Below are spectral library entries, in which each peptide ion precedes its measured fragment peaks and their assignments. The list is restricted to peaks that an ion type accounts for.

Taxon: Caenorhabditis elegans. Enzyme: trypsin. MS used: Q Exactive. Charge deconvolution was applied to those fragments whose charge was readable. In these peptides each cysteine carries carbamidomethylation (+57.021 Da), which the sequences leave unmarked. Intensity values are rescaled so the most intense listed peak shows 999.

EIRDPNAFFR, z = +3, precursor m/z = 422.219
158.09 84 y1-NH3
175.12 372 y1
212.10 38 internal PN
215.14 63 a2
248.63 41 b4-H2O^2
305.16 192 y2-NH3
322.19 999 y2
381.22 47 b3-H2O
452.24 22 y3-NH3
469.26 523 y3
496.25 896 b4-H2O
511.76 54 y8^2
514.26 152 b4
540.30 325 y4
593.30 32 b5-H2O
637.31 27 y5-NH3
725.35 36 b6
Estimated probability: 99%

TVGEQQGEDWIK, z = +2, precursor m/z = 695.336
147.11 155 y1
159.09 114 immonium W
173.13 999 a2
187.07 83 internal GE
201.12 256 b2
258.15 25 b3
260.20 58 y2
446.28 59 y3
493.24 46 y8-H2O^2
561.30 55 y4
747.37 166 y6
858.40 74 y7-NH3
875.43 43 y7
986.46 111 y8-NH3
1003.48 46 y8
1172.51 29 y10-NH3
1189.54 713 y10
Estimated probability: 99%

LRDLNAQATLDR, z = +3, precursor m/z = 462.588
175.12 569 y1
290.14 54 y2
385.22 40 b3
403.23 148 y3
498.30 101 b4
501.28 999 y9^2
504.28 397 y4
557.30 40 y5-H2O
575.31 589 y5
612.34 406 b5
655.39 98 a6
683.38 411 b6
686.35 139 y6-NH3
703.37 47 y6
Estimated probability: 99%